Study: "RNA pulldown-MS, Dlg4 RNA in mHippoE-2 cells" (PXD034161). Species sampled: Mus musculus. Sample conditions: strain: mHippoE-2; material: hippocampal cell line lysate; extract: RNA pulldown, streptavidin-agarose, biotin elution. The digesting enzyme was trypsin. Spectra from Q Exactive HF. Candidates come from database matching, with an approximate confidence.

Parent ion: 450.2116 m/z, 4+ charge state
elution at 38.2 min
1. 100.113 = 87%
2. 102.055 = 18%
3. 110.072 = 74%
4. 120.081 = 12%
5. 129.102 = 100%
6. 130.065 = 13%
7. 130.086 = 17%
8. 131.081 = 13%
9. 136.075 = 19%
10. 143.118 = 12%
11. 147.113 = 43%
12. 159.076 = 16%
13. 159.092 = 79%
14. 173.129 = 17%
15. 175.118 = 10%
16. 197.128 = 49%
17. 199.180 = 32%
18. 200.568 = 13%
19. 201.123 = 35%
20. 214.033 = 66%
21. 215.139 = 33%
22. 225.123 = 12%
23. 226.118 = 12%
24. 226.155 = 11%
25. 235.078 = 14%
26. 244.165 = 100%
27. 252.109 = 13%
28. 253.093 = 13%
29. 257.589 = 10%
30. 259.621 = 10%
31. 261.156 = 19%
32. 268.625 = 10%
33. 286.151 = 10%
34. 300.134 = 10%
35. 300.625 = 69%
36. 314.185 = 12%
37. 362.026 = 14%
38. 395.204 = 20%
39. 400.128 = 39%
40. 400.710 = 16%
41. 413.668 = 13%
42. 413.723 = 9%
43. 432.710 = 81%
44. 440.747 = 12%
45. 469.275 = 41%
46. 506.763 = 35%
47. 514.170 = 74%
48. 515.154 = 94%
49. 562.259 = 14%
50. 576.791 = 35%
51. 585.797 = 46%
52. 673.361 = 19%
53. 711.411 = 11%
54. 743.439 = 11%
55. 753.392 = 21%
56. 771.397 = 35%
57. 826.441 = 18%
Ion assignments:
147.11	y1 +K
244.17	y2 +P
469.28	y5 +GPA
711.41	y7 +NK
826.44	y8 +D
413.72	y8(2+)
506.76	y9(2+) +W
585.80	y11(2+) +GT
253.09	b2 +HN(+0.98)
400.13	b3 +M(+15.99)
200.57	b3(2+)
515.15	b4 +D
129.10	y1-18
130.09	y1-17
226.16	y2-18
576.79	y11-18(2+)
226.12	internal GPA
110.07	imm H
159.09	imm W
Best hit: HN(+0.98)M(+15.99)DIGTWDNKGPAPK (probable)
Modified residues: deamidation on N2 and oxidation on M3
Theoretical neutral mass: 1796.8152 Da
Mass error: +1.2 ppm
Protein match: YTH domain-containing family protein 1 (Ythdf1, P59326)
Residues: 267-282
Organism: Mus musculus
Observed mass: 1796.817 Da